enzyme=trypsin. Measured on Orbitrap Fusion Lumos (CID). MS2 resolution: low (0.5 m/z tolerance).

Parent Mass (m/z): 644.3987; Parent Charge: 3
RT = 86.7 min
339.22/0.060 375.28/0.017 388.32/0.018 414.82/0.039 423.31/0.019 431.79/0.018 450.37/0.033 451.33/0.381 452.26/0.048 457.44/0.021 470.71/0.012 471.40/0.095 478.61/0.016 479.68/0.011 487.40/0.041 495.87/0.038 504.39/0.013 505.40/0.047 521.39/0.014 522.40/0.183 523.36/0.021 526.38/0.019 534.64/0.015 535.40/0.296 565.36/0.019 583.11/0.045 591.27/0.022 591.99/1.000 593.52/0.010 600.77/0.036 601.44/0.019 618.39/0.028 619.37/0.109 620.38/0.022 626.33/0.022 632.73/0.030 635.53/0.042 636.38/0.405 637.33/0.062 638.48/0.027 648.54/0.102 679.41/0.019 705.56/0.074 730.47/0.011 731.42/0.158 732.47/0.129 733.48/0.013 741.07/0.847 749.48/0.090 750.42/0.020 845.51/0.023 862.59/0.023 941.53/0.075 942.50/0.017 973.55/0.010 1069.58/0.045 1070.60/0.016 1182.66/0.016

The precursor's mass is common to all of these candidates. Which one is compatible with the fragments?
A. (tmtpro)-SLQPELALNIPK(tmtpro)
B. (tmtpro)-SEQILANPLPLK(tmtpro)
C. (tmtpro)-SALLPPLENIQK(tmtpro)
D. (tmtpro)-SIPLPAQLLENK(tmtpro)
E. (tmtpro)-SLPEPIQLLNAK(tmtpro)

E
Matched fragment ions of the b and y series: 5 for A, 3 for B, 1 for C, 3 for D and 14 for E.

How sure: 99%
Ion assignments:
  451.33 y1
  452.26 y1 iso1
  471.40 b6^2
  495.87 y6^2
  522.40 y2
  523.36 y2 iso1
  535.40 b7^2
  591.99 b8^2
  618.39 y3-H2O
  619.37 y3-NH3
  620.38 y3-NH3 iso1
  636.38 y3
  637.33 y3 iso1
  648.54 b9^2
  731.42 b4
  741.07 b11^2
  749.48 y4
  750.42 y4 iso1
  845.51 y5-NH3
  862.59 y5
  941.53 b6
  942.50 b6 iso1
  1069.58 b7
  1070.60 b7 iso1
  1182.66 b8